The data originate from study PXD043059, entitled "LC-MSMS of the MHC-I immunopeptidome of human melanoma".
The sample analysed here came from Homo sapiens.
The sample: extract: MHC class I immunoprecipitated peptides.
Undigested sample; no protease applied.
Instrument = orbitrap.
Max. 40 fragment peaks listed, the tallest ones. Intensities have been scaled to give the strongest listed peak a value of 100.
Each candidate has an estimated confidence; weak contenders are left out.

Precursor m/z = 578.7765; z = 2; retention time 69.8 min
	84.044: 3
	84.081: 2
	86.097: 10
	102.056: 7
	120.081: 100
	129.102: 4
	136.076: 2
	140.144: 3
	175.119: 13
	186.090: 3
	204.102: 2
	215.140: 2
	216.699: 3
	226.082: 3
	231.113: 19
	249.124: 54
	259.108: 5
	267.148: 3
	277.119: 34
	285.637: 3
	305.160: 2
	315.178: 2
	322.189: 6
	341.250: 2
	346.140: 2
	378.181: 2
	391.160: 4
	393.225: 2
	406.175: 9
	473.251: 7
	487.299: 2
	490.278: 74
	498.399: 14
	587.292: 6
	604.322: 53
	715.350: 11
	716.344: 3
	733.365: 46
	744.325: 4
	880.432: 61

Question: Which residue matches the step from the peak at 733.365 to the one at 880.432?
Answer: The gap is 147.067, which matches phenylalanine (F), residue mass 147.068.

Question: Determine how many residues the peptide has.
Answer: It contains 9 residues.

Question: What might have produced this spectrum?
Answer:
- EFFENPAFR 0.99

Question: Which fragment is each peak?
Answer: 84.044 = Imm-E-18, 102.056 = a1, 120.081 = Imm-F, 175.119 = y1, 249.124 = a2, 259.108 = b2-18, 277.119 = b2, 305.160 = y2-17, 322.189 = y2, 391.160 = int FEN, 393.225 = y3, 406.175 = b3-18, 473.251 = y4-17, 490.278 = y4, 587.292 = y5-17, 604.322 = y5, 715.350 = y6-18, 716.344 = y6-17, 733.365 = y6, 880.432 = y7

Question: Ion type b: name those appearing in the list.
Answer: b2.

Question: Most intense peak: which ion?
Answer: The signal at m/z 120.081 corresponds to Imm-F, namely the immonium ion of phenylalanine.

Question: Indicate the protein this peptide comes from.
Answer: Elongator complex protein 3 (ELP3, Q9H9T3), residues 303 to 311.